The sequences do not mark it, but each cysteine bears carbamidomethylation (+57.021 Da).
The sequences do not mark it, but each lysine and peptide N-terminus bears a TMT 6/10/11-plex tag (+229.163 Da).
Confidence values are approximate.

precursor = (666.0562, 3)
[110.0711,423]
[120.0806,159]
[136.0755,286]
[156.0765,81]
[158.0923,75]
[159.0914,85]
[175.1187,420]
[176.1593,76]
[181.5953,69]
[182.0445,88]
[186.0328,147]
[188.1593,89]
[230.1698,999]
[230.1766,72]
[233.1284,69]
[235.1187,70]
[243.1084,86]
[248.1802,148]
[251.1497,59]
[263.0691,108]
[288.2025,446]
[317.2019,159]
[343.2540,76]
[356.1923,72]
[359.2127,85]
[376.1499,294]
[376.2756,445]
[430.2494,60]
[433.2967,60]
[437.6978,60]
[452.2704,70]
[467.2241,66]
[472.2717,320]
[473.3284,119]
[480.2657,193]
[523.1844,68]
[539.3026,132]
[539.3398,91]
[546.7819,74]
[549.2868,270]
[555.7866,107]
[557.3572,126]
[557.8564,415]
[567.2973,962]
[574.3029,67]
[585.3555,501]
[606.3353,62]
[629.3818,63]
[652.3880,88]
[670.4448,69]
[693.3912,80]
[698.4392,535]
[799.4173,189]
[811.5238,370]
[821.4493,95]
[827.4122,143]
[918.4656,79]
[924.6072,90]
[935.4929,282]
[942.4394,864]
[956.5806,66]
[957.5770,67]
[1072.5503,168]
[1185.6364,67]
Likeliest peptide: NQLLLLHNQLLYER 99%
Chemical formula: C88[13C]4H151N24[15N]O24 | Share of listed intensity explained: 42% | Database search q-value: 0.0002 | Protein: Tuberous sclerosis 1 (TSC1, A0A0B8RT18) | Neutral mass: 1995.147 Da
Assignments:
[110.0711,423] (imm(H))
[120.0806,159] (n/a)
[136.0755,286] (imm(Y))
[156.0765,81] (n/a)
[158.0923,75] (y1-NH3)
[159.0914,85] (n/a)
[175.1187,420] (y1)
[176.1593,76] (n/a)
[181.5953,69] (n/a)
[182.0445,88] (n/a)
[186.0328,147] (n/a)
[188.1593,89] (n/a)
[230.1698,999] (whole tag)
[230.1766,72] (n/a)
[233.1284,69] (n/a)
[235.1187,70] (n/a)
[243.1084,86] (n/a)
[248.1802,148] (n/a)
[251.1497,59] (n/a)
[263.0691,108] (n/a)
[288.2025,446] (n/a)
[317.2019,159] (n/a)
[343.2540,76] (n/a)
[356.1923,72] (int NQL)
[359.2127,85] (n/a)
[376.1499,294] (n/a)
[376.2756,445] (n/a)
[430.2494,60] (n/a)
[433.2967,60] (n/a)
[437.6978,60] (n/a)
[452.2704,70] (n/a)
[467.2241,66] (y3)
[472.2717,320] (b2)
[473.3284,119] (n/a)
[480.2657,193] (n/a)
[523.1844,68] (n/a)
[539.3026,132] (n/a)
[539.3398,91] (n/a)
[546.7819,74] (n/a)
[549.2868,270] (n/a)
[555.7866,107] (n/a)
[557.3572,126] (a3)
[557.8564,415] (n/a)
[567.2973,962] (n/a)
[574.3029,67] (n/a)
[585.3555,501] (b3)
[606.3353,62] (n/a)
[629.3818,63] (n/a)
[652.3880,88] (b9²⁺)
[670.4448,69] (a4)
[693.3912,80] (y5)
[698.4392,535] (b4)
[799.4173,189] (n/a)
[811.5238,370] (b5)
[821.4493,95] (y6)
[827.4122,143] (n/a)
[918.4656,79] (y7-NH3)
[924.6072,90] (b6)
[935.4929,282] (y7)
[942.4394,864] (n/a)
[956.5806,66] (n/a)
[957.5770,67] (n/a)
[1072.5503,168] (y8)
[1185.6364,67] (y9)

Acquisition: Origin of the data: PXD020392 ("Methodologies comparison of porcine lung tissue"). Taxonomy: Sus scrofa domesticus. Recorded for this sample: material: lung tissue; tmt mix: control and hydrogen sulfide inhalation lung samples; fraction: fraction 4. Proteins were cut into peptides with trypsin. MS2 spectra: HCD, acquired on Orbitrap Fusion Lumos.